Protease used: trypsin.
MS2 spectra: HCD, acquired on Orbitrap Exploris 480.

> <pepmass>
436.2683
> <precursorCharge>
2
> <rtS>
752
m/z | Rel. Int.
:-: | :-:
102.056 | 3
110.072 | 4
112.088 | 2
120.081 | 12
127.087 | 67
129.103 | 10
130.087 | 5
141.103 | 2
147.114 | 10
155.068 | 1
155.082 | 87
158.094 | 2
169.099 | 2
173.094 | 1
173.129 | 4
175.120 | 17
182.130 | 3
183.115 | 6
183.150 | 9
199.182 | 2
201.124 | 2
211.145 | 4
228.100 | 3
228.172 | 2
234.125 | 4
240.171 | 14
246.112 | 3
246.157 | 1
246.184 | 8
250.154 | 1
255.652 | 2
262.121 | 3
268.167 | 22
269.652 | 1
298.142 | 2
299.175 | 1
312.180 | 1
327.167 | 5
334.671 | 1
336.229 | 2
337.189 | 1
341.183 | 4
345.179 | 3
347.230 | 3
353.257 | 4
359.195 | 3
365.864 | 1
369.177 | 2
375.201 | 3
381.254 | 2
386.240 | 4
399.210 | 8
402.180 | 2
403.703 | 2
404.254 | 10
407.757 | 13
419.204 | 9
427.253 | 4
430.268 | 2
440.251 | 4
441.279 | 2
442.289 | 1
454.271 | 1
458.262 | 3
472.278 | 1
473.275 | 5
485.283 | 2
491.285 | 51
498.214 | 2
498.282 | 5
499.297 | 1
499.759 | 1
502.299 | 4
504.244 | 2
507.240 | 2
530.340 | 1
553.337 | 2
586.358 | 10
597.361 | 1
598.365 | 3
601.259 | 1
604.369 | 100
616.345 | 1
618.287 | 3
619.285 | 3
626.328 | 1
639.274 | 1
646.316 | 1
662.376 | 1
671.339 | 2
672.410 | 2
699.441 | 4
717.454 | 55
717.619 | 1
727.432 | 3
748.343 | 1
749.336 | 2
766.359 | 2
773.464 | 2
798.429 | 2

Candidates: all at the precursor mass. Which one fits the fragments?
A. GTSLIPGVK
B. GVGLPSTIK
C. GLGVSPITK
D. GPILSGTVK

D, sequence GPILSGTVK. The number of matched b and y ions is 6 for A, 2 for B, 2 for C and 11 for D.

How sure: 99%
Assignments: {"127.087": "a2", "129.103": "y1-H2O", "130.087": "y1-NH3", "147.114": "y1", "155.082": "b2", "173.129": "int. LS-CO", "183.115": "int. LS-H2O", "183.150": "int. PI-CO", "201.124": "int. LS", "211.145": "int. PI", "228.100": "int. SGT-H2O", "228.172": "y2-H2O", "240.171": "a3", "246.112": "int. SGT", "246.184": "y2", "250.154": "b3-H2O", "268.167": "b3", "345.179": "int. SGTV", "347.230": "y3", "353.257": "a4", "359.195": "int. LSGT", "381.254": "b4", "386.240": "y4-H2O", "404.254": "y4", "407.757": "y8 2+", "473.275": "y5-H2O", "491.285": "y5", "586.358": "y6-H2O", "604.369": "y6", "699.441": "y7-H2O", "717.454": "y7"}